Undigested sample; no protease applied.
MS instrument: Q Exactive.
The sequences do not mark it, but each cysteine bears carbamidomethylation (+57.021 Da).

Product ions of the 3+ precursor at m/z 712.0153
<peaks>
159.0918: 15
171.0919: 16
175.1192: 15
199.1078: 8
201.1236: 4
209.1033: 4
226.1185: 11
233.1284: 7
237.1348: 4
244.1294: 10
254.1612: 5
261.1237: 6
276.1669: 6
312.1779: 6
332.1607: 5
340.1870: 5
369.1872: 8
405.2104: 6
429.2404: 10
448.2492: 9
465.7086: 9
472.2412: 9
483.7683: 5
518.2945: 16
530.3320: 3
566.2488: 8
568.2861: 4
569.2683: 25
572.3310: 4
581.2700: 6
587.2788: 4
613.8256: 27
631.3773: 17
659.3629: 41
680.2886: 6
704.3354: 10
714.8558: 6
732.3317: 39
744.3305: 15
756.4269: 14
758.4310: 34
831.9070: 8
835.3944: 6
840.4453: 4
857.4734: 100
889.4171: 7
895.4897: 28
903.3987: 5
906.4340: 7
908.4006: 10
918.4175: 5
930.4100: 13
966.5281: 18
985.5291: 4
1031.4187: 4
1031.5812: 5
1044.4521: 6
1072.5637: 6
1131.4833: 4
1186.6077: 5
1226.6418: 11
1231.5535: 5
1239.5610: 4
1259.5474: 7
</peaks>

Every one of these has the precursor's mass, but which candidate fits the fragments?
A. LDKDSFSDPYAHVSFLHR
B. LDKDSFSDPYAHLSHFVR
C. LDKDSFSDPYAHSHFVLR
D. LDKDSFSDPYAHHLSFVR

Answer: A
The number of matched b and y ions is 17 for A, 14 for B, 15 for C and 14 for D.

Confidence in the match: 0.99
Explained peaks: 175.1192 -> y1; 312.1779 -> y2; 572.3310 -> y4; 659.3629 -> y5; 758.4310 -> y6; 895.4897 -> y7; 448.2492 -> y7++; 966.5281 -> y8; 483.7683 -> y8++; 1226.6418 -> y10; 613.8256 -> y10++; 714.8558 -> y12++; 831.9070 -> y14++; 889.4171 -> y15++; 472.2412 -> b4; 908.4006 -> b8; 1239.5610 -> b11; 340.1870 -> b3-NH3; 201.1236 -> a2; 332.1607 -> int(PYA); 568.2861 -> int(PYAHV)